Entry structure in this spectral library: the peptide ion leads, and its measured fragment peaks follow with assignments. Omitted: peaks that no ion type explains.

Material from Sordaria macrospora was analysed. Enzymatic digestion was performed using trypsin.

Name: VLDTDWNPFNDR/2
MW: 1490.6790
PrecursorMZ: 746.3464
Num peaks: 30
120.081 8 imm(F)
159.091 10 imm(W)
175.119 19 y1
185.165 58 a2
213.160 22 b2
217.081 8 int. DT
229.118 6 int. LD
290.146 4 y2
301.130 2 int. WN
302.113 2 int. DW
314.098 4 int. DTD-H2O
328.186 11 b3
330.166 2 int. LDT
332.109 5 int. DTD
404.187 5 y3
445.192 5 int. LDTD
526.247 2 b5-H2O
544.261 6 b5
551.255 6 y4
631.277 9 y5-NH3
648.310 100 y5
762.351 43 y6
931.403 2 y7-NH3
948.430 58 y7
1063.456 24 y8
1146.495 2 y9-H2O
1164.509 26 y9
1261.525 8 y10-H2O
1262.497 6 y10-NH3
1279.531 66 y10
Reliability: near certain

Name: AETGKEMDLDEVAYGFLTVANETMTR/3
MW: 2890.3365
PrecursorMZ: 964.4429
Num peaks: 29
201.087 6 b2
245.076 6 int. DE
261.159 4 int. FL
276.167 6 y2
344.144 4 int. DLD
368.161 5 int. YGF
407.206 7 y3
508.254 15 y4
637.296 7 y5
747.330 5 b7
751.340 41 y6
805.348 7 b15²⁺
822.377 82 y7
862.356 8 b8
921.444 51 y8
975.440 8 b9
1005.470 6 y9-NH3
1022.493 100 y9
1090.474 16 b10
1135.575 46 y10
1219.516 48 b11
1282.641 14 y11
1318.579 21 b12
1339.663 53 y12
1389.623 35 b13
1502.728 11 y13
1503.720 16 y13 iso1
1552.681 5 b14
1609.690 4 b15
Reliability: very likely

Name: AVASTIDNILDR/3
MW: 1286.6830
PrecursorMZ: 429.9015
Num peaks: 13
143.118 74 a2
171.113 33 b2
175.119 56 y1
230.076 5 int. DN
242.150 11 b3
273.118 5 y2-NH3
290.146 26 y2
403.229 100 y3
412.218 6 b5-H2O
516.313 13 y4
630.352 31 y5
728.360 23 y6-NH3
745.381 45 y6
Reliability: near certain